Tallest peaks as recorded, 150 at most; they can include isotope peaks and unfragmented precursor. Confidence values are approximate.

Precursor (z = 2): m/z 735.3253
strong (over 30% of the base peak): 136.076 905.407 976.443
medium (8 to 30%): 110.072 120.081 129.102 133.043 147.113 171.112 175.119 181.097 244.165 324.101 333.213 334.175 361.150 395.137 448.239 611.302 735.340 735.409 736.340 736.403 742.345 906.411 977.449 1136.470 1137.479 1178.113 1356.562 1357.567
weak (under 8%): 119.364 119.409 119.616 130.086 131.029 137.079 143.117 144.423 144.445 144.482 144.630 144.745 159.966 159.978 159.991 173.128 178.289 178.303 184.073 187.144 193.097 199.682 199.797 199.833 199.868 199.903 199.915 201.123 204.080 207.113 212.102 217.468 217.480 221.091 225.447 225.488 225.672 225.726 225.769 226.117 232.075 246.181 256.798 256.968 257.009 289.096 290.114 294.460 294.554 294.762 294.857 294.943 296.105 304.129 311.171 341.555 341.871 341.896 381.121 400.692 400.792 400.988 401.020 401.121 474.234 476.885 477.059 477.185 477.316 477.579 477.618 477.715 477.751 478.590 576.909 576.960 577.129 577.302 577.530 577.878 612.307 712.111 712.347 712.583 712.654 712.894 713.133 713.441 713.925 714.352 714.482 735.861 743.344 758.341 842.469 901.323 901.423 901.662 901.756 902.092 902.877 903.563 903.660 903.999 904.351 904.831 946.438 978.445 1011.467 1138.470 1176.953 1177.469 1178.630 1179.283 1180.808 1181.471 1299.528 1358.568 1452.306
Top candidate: IGYC[Carbamidomethyl]AYMYDSVK (confident)
Modified residues: carbamidomethylation on C4; Formula: C66H96N14O20S2; Error: -0.4 ppm; Explained intensity: 42%; Backbone bonds with an ion: 11 of 11; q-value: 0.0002; Protein match: Gmc oxidoreductase (A0A0F7SVI0); Organism: Phaffia rhodozyma; Neutral mass: 1468.636 Da; Stretches of unproven order: none
Fragment matches:
* 136.076 = Imm-Y
* 976.443 = y8
* 905.407 = y7
* 1136.470 = y9
* 742.345 = y6
* 977.449 = y8+i
* 1137.479 = y9+i
* 1356.562 = y11
* 1357.567 = y11+i
* 147.113 = y1
* 129.102 = y1-H2O
* 171.112 = b2
* 333.213 = y3
* 395.137 = internal YC[Carbamidomethyl]A
* 906.411 = y7+i
* 611.302 = y5
* 133.043 = Imm-C(cam)
* 334.175 = b3
* 448.239 = y4
* 743.344 = y6+i
* 137.079 = Imm-Y+i
* 130.086 = y1-NH3
* 381.121 = internal GYC[Carbamidomethyl]
* 978.445 = y8+2i
* 143.117 = a2
* 1299.528 = y10
* 1358.568 = y11+2i
* 612.307 = y5+i
* 246.181 = y2

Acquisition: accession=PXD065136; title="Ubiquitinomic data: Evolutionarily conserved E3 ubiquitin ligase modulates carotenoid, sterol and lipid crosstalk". The sample was obtained from Phaffia rhodozyma. The sample: strain: CBS 6938; material: cells; time: 12 h culture; extract: K-ε-GG ubiquitin remnant peptide enrichment. Digestion was done with trypsin. Acquisition: HCD on Q Exactive HF-X.